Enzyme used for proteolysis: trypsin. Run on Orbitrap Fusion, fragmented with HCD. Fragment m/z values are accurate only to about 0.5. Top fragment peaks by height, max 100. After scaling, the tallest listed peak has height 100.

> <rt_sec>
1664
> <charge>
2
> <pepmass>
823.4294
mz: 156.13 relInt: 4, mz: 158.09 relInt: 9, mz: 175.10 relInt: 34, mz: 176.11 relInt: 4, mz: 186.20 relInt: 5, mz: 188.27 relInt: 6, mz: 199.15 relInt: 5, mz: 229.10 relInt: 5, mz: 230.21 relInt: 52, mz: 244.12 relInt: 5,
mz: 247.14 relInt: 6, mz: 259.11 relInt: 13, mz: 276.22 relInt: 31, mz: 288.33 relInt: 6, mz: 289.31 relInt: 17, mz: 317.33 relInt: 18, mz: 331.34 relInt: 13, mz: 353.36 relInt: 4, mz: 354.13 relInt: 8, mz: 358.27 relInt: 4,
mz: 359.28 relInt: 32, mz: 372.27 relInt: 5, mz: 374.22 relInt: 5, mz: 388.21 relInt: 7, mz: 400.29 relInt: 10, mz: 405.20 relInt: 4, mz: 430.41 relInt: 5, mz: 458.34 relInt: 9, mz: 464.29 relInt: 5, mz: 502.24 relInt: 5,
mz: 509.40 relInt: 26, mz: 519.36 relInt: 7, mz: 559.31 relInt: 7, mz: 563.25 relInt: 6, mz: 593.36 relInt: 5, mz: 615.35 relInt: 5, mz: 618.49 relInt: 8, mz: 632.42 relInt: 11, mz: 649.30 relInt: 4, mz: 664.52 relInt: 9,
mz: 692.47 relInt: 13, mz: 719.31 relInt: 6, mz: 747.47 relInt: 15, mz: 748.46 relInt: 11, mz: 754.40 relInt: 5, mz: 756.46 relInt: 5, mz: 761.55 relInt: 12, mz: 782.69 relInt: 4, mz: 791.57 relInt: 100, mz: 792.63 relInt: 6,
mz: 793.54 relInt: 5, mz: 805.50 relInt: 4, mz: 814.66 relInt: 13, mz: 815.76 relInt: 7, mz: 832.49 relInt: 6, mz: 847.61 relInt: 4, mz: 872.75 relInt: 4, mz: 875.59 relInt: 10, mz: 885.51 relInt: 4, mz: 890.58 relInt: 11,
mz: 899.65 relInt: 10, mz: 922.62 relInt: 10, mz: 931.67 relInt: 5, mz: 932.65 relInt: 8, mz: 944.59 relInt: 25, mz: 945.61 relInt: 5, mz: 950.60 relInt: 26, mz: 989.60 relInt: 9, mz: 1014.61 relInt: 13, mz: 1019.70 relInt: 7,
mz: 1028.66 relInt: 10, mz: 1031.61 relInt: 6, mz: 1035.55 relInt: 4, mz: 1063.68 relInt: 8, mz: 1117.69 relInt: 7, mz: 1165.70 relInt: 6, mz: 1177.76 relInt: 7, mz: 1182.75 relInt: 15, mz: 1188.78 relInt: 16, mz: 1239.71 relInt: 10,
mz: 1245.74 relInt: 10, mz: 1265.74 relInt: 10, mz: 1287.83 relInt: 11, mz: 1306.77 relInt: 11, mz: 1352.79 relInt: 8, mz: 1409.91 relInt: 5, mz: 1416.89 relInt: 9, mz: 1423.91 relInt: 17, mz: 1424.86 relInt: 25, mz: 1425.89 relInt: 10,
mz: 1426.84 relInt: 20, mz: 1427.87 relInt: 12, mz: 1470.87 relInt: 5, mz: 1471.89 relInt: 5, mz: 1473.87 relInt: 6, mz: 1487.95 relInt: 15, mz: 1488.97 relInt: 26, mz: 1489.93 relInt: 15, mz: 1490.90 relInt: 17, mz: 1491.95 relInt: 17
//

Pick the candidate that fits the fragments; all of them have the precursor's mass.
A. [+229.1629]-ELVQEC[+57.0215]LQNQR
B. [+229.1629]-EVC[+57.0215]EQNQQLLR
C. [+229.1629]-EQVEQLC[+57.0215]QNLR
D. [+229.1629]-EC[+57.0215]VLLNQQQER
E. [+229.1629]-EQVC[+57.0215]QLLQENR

Selected: B, [+229.1629]-EVC[+57.0215]EQNQQLLR. Counting the matched b and y ions gives 4 for A, 15 for B, 6 for C, 8 for D and 5 for E.

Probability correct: 0.99
Annotated peaks: 158.09 = y1-NH3, 175.10 = y1, 288.33 = y2, 331.34 = a1, 359.28 = b1, 430.41 = a2, 458.34 = b2, 618.49 = b3, 719.31 = a4, 747.47 = b4, 754.40 = y6-NH3, 814.66 = precursor-H2O++, 875.59 = b5, 899.65 = y7, 989.60 = b6, 1028.66 = y8, 1117.69 = b7, 1188.78 = y9, 1245.74 = b8, 1287.83 = y10, 1471.89 = b10